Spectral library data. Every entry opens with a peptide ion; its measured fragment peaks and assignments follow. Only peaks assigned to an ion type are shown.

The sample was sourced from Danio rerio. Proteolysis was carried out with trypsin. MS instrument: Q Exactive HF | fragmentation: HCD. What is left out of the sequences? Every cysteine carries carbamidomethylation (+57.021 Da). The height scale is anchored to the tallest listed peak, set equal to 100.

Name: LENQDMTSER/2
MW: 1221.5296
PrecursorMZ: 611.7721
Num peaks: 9
215.1400 66 a2
243.1349 57 b2
391.1950 28 y3
492.2415 48 y4
623.2841 60 y5
738.3085 97 y6
866.3613 45 y7
963.3829 31 y8-NH3
980.4044 100 y8
Posterior probability: 0.99